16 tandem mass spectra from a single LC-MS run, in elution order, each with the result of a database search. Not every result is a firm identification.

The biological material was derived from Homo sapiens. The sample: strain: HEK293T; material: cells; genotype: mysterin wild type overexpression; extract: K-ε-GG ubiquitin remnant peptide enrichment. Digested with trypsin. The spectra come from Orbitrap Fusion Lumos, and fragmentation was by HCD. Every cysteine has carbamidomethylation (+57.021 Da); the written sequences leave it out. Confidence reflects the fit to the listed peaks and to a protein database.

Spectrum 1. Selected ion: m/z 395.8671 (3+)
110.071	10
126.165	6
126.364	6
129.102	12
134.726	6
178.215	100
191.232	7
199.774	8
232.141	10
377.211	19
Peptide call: no confident match

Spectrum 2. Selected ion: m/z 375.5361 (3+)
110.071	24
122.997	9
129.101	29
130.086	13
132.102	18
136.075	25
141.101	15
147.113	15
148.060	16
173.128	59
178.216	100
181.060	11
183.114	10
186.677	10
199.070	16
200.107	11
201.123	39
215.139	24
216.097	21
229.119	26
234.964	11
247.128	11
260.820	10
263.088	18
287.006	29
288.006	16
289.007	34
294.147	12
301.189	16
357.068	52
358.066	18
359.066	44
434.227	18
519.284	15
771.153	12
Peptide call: no reliable match

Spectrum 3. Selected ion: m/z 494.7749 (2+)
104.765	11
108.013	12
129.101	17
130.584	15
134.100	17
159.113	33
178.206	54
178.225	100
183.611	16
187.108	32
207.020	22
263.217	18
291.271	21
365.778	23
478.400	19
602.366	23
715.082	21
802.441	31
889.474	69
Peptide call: VSAEK(+114.04)VNK
ID confidence: 80%
Fragment annotation: 129.101 is y1-18; 159.113 is a2; 187.108 is b2; 602.366 is y4; 802.441 is y6; 889.474 is y7

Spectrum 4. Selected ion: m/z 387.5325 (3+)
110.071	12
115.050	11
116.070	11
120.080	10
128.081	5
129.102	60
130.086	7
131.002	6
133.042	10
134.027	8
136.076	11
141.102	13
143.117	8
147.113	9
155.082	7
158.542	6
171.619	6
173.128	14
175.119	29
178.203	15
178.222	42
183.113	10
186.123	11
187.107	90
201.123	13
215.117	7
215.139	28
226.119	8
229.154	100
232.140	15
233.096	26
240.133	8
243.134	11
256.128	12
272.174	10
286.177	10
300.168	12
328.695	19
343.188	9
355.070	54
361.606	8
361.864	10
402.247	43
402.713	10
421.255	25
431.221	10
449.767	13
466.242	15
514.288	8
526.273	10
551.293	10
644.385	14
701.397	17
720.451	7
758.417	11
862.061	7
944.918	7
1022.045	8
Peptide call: LECGGK(+114.04)GLGR
ID confidence: 95%
Precursor error: -1.0 ppm; Matched intensity: 19%; Order not fixed by the main ion series: L1-E2, G7-L8
Fragment annotation: 133.042 is immonium C(cam); 175.119 is y1; 215.117 is y2-17; 215.139 is a2; 232.140 is y2; 243.134 is b2; 402.247 is y4; 644.385 is y5; 701.397 is y6; 758.417 is y7

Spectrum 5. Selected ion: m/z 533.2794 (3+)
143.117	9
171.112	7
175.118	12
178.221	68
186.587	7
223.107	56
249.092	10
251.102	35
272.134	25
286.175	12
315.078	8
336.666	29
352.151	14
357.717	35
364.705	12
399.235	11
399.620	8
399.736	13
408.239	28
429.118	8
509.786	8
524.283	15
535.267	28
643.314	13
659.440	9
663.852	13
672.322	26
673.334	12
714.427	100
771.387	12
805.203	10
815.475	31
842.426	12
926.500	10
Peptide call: M(+15.99)DVRGPEAPGGRALR
ID confidence: 40%
Fragment annotation: 175.118 is y1; 336.666 is b6(2+); 399.235 is y8(2+); 672.322 is b6; 926.500 is y9

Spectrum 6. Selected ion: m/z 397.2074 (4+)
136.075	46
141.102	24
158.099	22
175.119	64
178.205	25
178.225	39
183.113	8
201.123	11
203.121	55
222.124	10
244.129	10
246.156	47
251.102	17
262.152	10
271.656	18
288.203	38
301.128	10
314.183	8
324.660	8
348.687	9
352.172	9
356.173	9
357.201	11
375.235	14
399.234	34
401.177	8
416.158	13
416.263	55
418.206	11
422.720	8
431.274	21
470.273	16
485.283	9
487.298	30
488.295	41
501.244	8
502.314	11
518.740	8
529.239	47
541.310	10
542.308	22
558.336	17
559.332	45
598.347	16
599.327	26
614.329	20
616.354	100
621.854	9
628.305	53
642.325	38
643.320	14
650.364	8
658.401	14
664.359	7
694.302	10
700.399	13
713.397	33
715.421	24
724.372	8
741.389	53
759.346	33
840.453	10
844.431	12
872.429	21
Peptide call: LDYHK(+114.04)EQAAQLR
ID confidence: 95%
Precursor error: -0.2 ppm; Matched intensity: 27%; Order not fixed by the main ion series: L1-H4, K5-Q7
Fragment annotation: 136.075 is immonium Y; 175.119 is y1; 201.123 is a2; 288.203 is y2; 399.234 is y3-17; 416.158 is int(DYH); 416.263 is y3; 470.273 is y4-17; 487.298 is y4; 501.244 is a4; 529.239 is b4; 541.310 is y5-17; 558.336 is y5

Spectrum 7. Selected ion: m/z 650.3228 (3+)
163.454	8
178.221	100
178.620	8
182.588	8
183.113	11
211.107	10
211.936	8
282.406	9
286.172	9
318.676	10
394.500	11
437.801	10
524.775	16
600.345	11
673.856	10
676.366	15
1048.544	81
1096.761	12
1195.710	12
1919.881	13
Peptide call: LNSAQNCLPFQK(+114.04)ASEK
ID confidence: 45%
Alternative assignments: LNSAQNCLPFQKASEK(+114.04) (15%)
Fragment annotation under the best match: 211.107 is b2-17; 524.775 is y8(2+); 676.366 is y5; 1048.544 is y8

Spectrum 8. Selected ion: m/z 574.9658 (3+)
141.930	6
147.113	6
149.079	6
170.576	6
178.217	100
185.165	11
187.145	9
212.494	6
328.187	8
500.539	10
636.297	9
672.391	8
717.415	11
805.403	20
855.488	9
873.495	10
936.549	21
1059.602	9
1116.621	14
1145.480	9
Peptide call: LGEGSYGSVYK(+114.04)AIHK
ID confidence: 90%
Precursor error: +1.1 ppm; Matched intensity: 21%; Order not fixed by the main ion series: G2-Y6, S8-V9, Y10-H14
Fragment annotation: 147.113 is y1; 805.403 is y14(2+); 873.495 is y6; 1059.602 is y8; 1116.621 is y9

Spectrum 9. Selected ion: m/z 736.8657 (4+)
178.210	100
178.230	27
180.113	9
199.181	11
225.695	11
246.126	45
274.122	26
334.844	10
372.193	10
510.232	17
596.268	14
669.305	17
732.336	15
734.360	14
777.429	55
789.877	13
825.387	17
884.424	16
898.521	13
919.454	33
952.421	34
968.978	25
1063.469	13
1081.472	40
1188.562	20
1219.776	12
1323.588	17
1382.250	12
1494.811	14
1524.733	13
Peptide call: MEHVQADHELFLQAFEK(+114.04)PTQIYR
ID confidence: 60%
Fragment annotation: 669.305 is b11(2+); 777.429 is y6; 789.877 is b13(2+); 825.387 is b14(2+)

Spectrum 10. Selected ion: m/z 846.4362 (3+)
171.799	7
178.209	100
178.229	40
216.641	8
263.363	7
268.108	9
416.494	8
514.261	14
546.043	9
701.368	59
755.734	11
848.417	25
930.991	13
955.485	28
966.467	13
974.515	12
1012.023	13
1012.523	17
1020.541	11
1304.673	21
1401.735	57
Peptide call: REVEYIALSRDTTETDLK(+114.04)QR
ID confidence: 60%
Fragment annotation: 514.261 is b4; 930.991 is y15(2+); 974.515 is b8; 1012.523 is y16(2+)

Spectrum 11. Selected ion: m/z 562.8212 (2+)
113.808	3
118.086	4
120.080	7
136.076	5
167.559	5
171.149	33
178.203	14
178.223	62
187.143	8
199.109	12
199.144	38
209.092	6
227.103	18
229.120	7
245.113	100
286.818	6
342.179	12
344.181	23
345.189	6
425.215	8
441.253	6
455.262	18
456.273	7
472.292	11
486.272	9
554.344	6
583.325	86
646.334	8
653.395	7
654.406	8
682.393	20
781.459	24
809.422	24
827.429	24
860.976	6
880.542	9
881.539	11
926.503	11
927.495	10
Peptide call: unknown

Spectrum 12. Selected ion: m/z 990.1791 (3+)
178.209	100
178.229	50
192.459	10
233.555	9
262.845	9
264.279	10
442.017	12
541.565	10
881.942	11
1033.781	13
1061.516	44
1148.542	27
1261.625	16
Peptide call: SLVGGLLQSK(+114.04)FTSGAFLSPSVSVQECR
ID confidence: 60%
Fragment annotation: 1061.516 is y9; 1148.542 is y10; 1261.625 is y11

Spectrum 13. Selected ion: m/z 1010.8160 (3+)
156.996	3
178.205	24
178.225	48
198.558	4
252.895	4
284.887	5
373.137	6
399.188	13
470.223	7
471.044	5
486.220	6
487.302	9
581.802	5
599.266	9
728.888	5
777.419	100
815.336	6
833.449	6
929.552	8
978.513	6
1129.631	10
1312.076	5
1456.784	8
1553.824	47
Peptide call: unidentified

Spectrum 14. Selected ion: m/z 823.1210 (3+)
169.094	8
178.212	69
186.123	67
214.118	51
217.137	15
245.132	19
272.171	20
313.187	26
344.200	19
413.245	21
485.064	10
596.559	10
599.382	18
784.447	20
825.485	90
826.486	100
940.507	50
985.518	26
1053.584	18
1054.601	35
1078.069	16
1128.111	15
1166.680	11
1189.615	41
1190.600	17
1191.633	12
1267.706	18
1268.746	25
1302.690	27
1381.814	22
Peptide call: no peptide assigned

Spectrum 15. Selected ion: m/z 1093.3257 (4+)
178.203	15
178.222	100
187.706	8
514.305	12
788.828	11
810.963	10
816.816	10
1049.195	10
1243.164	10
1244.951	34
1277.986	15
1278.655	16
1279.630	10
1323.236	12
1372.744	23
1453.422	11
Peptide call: none found

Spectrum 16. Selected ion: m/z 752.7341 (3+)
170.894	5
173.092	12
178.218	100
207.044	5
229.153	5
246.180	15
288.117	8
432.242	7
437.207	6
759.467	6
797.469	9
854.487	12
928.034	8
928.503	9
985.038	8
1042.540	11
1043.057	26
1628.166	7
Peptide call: none found